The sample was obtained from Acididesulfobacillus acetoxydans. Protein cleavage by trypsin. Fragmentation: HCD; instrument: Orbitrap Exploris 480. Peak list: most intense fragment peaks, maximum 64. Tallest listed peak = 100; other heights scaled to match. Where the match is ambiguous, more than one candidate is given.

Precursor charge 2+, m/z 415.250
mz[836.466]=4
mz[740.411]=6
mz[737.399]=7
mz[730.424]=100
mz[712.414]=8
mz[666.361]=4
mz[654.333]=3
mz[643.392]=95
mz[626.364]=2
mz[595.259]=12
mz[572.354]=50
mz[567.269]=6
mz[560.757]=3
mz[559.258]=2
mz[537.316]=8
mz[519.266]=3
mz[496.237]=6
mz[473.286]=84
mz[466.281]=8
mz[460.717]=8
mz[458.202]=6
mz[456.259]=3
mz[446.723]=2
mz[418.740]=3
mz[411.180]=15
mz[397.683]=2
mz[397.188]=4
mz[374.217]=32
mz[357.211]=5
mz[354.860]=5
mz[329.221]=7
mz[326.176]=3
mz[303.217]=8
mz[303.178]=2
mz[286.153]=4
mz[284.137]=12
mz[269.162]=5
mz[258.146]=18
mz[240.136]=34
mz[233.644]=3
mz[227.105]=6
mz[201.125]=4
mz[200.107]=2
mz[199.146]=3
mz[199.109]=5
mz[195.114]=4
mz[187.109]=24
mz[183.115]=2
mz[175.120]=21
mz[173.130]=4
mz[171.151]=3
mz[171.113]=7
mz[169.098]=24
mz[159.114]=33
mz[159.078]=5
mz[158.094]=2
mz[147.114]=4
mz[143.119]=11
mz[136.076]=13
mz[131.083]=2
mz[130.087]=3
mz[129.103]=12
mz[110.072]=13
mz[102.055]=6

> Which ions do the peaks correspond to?
131.083 (internal SA-28); 143.119 (internal AV-28); 158.094 (y1-17); 159.078 (internal SA); 159.114 (a2); 169.098 (b2-18); 171.113 (internal AV); 171.151 (internal VV-28); 175.120 (y1); 187.109 (b2); 199.146 (internal VV); 240.136 (b3-18); 258.146 (b3); 286.153 (y2-17); 303.178 (y2); 329.221 (a4); 357.211 (b4); 374.217 (y3); 456.259 (y4-17); 473.286 (y4); 572.354 (y5); 626.364 (y6-17); 643.392 (y6); 712.414 (y7-18); 730.424 (y7)

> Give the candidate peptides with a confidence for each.
VSAVVAQR
Assignment confidence: almost certain, 99%
Other candidates: none

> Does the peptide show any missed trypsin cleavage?
Missed sites: 0.

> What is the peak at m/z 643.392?
What appears at m/z 643.392 is y6, namely the last 6 residues (AVVAQR), charge 1+.

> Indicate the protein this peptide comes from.
Metal-sensitive transcriptional repressor (DEACI_2022, A0A8S0XCA2), residues 53 to 60.

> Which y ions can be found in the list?
y1, y2, y3, y4, y5, y6 and y7.